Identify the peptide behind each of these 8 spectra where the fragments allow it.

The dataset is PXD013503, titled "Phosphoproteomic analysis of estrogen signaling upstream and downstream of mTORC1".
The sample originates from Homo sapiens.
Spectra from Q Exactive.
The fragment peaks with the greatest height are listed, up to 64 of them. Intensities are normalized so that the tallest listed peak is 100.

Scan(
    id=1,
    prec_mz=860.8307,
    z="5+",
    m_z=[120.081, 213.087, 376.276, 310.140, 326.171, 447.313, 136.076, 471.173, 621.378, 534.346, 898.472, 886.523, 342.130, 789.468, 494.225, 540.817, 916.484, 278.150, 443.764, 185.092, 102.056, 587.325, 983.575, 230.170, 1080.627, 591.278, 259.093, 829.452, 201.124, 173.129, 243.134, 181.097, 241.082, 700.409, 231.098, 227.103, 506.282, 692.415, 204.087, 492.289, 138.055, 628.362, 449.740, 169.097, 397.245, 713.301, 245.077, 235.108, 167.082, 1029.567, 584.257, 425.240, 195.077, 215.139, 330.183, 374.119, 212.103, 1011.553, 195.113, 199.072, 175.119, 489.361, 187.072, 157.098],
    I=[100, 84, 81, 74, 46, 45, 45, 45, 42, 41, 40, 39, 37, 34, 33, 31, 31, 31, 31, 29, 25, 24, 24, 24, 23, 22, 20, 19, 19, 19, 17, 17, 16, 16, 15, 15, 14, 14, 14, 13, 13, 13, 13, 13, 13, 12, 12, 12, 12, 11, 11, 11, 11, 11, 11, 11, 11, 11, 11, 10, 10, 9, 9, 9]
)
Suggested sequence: not identified

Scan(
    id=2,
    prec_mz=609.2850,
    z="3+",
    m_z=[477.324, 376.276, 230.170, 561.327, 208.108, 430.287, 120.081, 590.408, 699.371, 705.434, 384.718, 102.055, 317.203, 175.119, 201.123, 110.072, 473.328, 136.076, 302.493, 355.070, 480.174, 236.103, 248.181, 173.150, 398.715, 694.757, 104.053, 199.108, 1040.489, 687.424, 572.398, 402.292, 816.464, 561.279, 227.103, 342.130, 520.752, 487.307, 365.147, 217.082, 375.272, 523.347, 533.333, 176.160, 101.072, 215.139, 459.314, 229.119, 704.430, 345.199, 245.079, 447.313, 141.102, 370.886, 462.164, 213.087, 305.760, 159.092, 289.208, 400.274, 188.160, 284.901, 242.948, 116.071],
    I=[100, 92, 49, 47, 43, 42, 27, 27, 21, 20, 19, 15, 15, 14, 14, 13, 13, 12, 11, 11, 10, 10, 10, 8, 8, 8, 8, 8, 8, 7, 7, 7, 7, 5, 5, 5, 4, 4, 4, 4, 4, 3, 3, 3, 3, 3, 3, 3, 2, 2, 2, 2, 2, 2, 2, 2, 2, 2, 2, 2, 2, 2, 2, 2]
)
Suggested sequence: (+229.16)-SLMS(+79.97)S(+79.97)PEDLTK(+229.16), 99%
Mods: a TMT 6/10/11-plex tag on the N-terminus, phosphorylation on S4, phosphorylation on S5 and a TMT 6/10/11-plex tag on K11; Elemental formula: C66[13C]8H128N14[15N]2O30P2S; Monoisotopic mass: 1824.8387 Da; Error: -3.0 ppm; Protein: Microtubule-associated protein 1B (MAP1B, P46821); Order not fixed by the main ion series: S4-E7
Ion assignments: 376.276 -> y1, 477.324 -> y2, 590.408 -> y3, 705.434 -> y4, 317.203 -> b1, 430.287 -> b2, 561.327 -> b3, 459.314 -> y2-H2O, 572.398 -> y3-H2O, 687.424 -> y4-H2O, 816.464 -> y5-H2O, 289.208 -> a1, 402.292 -> a2, 533.333 -> a3, 199.108 -> internal-PE-CO, 201.123 -> internal-DL-CO, 215.139 -> internal-LT, 217.082 -> internal-ED-CO, 227.103 -> internal-PE, 229.119 -> internal-DL, 245.079 -> internal-ED, 342.130 -> internal-PED, 102.055 -> imm E, 104.053 -> imm M, 230.170 -> cleaved tag

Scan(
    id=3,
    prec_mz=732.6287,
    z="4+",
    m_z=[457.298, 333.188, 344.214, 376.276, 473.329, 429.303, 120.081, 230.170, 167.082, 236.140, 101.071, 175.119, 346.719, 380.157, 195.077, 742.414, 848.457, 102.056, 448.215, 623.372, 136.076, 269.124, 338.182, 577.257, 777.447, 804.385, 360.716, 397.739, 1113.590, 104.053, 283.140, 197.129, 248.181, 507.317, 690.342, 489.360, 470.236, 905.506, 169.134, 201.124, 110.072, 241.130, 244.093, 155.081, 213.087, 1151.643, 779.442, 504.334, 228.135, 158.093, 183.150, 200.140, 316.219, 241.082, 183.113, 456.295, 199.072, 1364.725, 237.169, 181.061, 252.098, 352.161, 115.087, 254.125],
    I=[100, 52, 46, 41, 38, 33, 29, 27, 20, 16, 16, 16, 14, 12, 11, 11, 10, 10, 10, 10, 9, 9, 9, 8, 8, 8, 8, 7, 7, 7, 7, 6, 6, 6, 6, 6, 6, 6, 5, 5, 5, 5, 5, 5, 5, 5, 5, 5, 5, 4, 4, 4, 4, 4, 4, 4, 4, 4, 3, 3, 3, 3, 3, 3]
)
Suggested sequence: (+229.16)-NIPS(+79.97)PGQLDPDTRIPVINLEDGTR as its M+1 isotope, 99%
Mods: a TMT 6/10/11-plex tag on the N-terminus and phosphorylation on S4; Elemental formula: C120[13C]4H206N34[15N]O44P; Monoisotopic mass: 2925.4800 Da; Protein: Chromodomain-helicase-DNA-binding protein 7 (CHD7, Q9P2D1); Order not fixed by the main ion series: P3-D9, P10-D11, T12-I14, P15-I17, G22-T23
Ion assignments: 175.119 -> y1, 333.188 -> y3, 448.215 -> y4, 577.257 -> y5, 690.342 -> y6, 804.385 -> y7, 1113.590 -> y10, 742.414 -> y13++, 848.457 -> y15++, 344.214 -> b1, 457.298 -> b2, 158.093 -> y1-NH3, 623.372 -> b4-H3PO4, 777.447 -> b6-H3PO4, 905.506 -> b7-H3PO4, 316.219 -> a1, 429.303 -> a2, 155.081 -> internal-PG, 169.134 -> internal-PV-CO, 197.129 -> internal-PV, 200.140 -> internal-IN-CO, 213.087 -> internal-DP, 228.135 -> internal-IN, 283.140 -> internal-PGQ, 470.236 -> internal-PDTR, 101.071 -> imm Q, 102.056 -> imm E, 230.170 -> cleaved tag

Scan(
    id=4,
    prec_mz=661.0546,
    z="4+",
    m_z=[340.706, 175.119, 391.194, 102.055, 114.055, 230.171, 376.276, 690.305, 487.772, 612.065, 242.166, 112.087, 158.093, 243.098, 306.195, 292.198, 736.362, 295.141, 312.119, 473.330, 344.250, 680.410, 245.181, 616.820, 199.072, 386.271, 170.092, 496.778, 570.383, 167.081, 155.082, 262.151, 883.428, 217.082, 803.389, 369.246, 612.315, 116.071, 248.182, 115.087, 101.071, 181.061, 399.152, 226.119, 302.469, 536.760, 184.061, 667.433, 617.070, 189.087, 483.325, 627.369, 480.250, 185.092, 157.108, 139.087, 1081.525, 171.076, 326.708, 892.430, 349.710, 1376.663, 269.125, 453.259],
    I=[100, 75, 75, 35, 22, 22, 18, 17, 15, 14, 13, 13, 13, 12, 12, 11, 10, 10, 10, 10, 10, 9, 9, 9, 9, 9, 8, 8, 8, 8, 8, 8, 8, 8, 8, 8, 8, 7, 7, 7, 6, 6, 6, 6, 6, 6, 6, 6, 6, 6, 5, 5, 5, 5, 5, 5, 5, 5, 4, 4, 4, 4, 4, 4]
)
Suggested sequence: unassigned

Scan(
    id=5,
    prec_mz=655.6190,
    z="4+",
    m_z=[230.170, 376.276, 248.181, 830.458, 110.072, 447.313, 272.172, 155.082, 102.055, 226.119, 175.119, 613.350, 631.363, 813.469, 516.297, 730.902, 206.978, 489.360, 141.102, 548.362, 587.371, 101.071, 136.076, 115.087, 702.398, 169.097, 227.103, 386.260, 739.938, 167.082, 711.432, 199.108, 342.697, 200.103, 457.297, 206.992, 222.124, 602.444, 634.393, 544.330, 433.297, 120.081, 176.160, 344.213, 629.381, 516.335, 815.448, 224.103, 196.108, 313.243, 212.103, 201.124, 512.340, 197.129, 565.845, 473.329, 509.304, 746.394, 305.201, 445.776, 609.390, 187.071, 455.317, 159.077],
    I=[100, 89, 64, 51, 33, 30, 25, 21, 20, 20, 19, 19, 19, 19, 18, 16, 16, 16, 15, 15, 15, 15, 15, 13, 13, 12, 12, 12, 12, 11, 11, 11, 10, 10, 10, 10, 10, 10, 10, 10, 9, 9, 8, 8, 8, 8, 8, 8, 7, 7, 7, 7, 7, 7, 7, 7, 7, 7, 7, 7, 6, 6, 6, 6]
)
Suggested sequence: (+229.16)-NISSAQIVGPGPK(+229.16)PEAS(+79.97)AK(+229.16) as its M+1 isotope, 99%
Mods: a TMT 6/10/11-plex tag on the N-terminus, a TMT 6/10/11-plex tag on K13, phosphorylation on S17 and a TMT 6/10/11-plex tag on K19; Elemental formula: C104[13C]12H196N26[15N]3O36P; Monoisotopic mass: 2617.4449 Da; Protein: IST1 homolog (IST1, P53990); Order not fixed by the main ion series: I7-S17
Ion assignments: 376.276 -> y1, 447.313 -> y2, 344.213 -> b1, 457.297 -> b2, 544.330 -> b3, 631.363 -> b4, 702.398 -> b5, 830.458 -> b6, 587.371 -> y4-H3PO4, 813.469 -> y6-H3PO4, 634.393 -> y8-H3PO4++, 711.432 -> y10-H3PO4++, 739.938 -> y11-H3PO4++, 613.350 -> b4-H2O, 516.335 -> a3, 212.103 -> internal-GPG, 512.340 -> internal-GPK(+229.16), 609.390 -> internal-PGPK(+229.16), 101.071 -> imm Q, 102.055 -> imm E, 230.170 -> cleaved tag

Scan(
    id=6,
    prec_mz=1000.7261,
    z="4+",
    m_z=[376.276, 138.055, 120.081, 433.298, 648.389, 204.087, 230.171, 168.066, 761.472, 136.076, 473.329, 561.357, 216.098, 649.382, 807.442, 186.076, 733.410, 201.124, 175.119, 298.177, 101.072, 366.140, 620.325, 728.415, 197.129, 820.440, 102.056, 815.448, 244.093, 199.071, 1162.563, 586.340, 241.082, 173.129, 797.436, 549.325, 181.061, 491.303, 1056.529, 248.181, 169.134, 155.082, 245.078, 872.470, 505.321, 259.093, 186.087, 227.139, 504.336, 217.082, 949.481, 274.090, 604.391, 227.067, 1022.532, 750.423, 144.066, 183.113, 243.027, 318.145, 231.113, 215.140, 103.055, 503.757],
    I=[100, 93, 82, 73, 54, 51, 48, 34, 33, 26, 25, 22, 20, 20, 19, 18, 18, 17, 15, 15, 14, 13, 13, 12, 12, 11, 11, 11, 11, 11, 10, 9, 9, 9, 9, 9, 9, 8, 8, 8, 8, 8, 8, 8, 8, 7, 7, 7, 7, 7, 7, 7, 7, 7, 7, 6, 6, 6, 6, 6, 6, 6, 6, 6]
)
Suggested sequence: unidentified

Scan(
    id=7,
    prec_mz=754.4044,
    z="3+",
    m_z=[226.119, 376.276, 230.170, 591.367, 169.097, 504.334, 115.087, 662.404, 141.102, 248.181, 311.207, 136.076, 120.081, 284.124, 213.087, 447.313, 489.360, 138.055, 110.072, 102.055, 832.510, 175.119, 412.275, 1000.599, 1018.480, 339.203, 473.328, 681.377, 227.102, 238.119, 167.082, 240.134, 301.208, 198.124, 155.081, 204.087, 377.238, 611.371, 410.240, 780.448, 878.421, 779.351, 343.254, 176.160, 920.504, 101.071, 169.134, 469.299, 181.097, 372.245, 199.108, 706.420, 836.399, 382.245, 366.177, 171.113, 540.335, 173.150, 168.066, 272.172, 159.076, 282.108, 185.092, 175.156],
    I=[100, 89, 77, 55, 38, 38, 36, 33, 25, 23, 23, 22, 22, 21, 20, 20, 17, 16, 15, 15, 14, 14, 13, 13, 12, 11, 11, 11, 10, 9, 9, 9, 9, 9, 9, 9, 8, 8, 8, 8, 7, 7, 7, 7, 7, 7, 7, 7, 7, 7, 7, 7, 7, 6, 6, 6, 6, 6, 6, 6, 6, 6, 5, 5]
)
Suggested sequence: (+229.16)-LS(+79.97)GPDVGTPQPAGLASGAK(+229.16), 99%
Mods: a TMT 6/10/11-plex tag on the N-terminus, phosphorylation on S2 and a TMT 6/10/11-plex tag on K19; Elemental formula: C90[13C]8H164N23[15N]2O33P; Monoisotopic mass: 2260.1870 Da; Error: +1.9 ppm; Protein: Serine/threonine-protein kinase PAK 4 (PAK4, O96013); Order not fixed by the main ion series: S2-D5, G7-Q10, P11-A12, G13-L14
Ion assignments: 376.276 -> y1, 447.313 -> y2, 504.334 -> y3, 591.367 -> y4, 662.404 -> y5, 832.510 -> y7, 1000.599 -> y9, 343.254 -> b1, 779.351 -> b5, 878.421 -> b6, 412.275 -> b2-H3PO4, 469.299 -> b3-H3PO4, 681.377 -> b5-H3PO4, 780.448 -> b6-H3PO4, 1018.480 -> b8-H2O, 226.119 -> internal-PAG, 339.203 -> internal-PAGL, 410.240 -> internal-PAGLA, 101.071 -> imm Q, 230.170 -> cleaved tag

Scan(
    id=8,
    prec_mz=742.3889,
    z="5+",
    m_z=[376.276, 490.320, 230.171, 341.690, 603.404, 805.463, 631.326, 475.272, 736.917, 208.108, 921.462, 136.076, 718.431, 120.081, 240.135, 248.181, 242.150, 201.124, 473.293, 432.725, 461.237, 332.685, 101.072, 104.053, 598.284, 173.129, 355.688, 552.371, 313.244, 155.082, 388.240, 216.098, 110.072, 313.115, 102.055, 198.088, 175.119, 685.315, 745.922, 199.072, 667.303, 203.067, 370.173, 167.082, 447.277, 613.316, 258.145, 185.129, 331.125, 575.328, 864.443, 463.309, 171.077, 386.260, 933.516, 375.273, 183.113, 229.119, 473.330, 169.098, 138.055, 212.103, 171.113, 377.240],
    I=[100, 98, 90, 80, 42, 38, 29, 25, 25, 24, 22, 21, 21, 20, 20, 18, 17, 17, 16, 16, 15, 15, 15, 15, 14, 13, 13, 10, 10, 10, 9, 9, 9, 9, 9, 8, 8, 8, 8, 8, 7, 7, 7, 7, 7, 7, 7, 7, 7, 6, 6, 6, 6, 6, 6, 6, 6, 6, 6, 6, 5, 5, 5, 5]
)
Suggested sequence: no reliable match